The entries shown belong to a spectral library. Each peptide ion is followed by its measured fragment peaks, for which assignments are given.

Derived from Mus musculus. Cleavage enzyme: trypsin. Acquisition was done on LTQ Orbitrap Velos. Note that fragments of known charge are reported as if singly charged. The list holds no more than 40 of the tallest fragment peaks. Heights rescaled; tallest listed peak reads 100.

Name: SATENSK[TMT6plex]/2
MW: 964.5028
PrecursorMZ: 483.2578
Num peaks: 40
102.055 9 imm(E)
140.071 7
145.098 4 internal AT-CO
155.082 6 internal AT-H2O
157.061 3
159.077 54 b2
168.066 5
173.093 6 internal AT
185.093 12
203.103 47 internal TE-CO
213.088 13 internal TE-H2O
214.119 8
215.103 6
226.083 6
230.171 27 cleaved tag
231.098 24 internal TE
242.114 28 b3-H2O
260.125 17 b3
268.093 4
284.124 4
313.115 4
313.244 8
330.271 4
343.162 7
371.157 6 b4-H2O
376.277 51 y1
445.298 5 y2-H2O
463.309 78 y2
473.291 4
543.298 4
559.342 5 y3-H2O
560.326 29 y3-NH3
577.352 100 y3
588.320 4
671.358 6
688.385 9 y4-H2O
689.371 14 y4-NH3
706.395 32 y4
790.420 3 y5-NH3
807.444 11 y5
Confidence: near certain

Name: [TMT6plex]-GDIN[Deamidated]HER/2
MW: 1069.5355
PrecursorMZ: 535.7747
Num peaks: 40
110.072 24 imm(H)
158.094 4 y1-NH3
175.120 48 y1
230.172 11 cleaved tag
267.111 7 internal HE
269.130 3
287.138 4 y2-NH3
304.164 5 y2
330.236 6
384.202 8 b5++
402.222 35 b2
424.197 8 y3-NH3
441.225 100 y3
515.309 7 b3
532.331 3
533.317 8
539.230 4 y4-NH3
556.255 7 y4
558.348 4
630.335 75 b4
666.480 4
669.336 16 y5
697.127 4
739.400 5 a5
767.398 7 b5
785.518 5
811.409 4
820.352 4
877.755 3
896.418 7
912.428 5
913.431 22
916.440 6
928.111 3
936.255 4
967.829 3
1044.637 4
1052.538 9
1056.348 6
1070.552 37 precursor
Confidence: near certain

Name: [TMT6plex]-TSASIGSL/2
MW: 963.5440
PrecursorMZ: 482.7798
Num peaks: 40
114.811 3
115.269 3
132.102 23 y1
145.061 7 internal GS
155.118 5
156.512 3
157.511 4
159.092 3
173.129 11
175.121 8
175.165 3
191.061 3
201.124 11 y2-H2O
210.793 3
212.140 17
219.134 14 y2
230.171 12 cleaved tag
240.842 3
258.146 45 y3-H2O
286.990 3
323.233 5
323.743 3
331.220 7 b1
394.526 4
403.370 3
418.252 17 b2
461.293 13 a3
464.274 4
476.263 6
489.289 41 b3
548.326 20 a4
558.311 22 b4-H2O
576.321 100 b4
661.410 15 a5
689.406 14 b5
698.599 3
746.428 14 b6
760.174 3
825.425 3
833.444 4
Confidence: near certain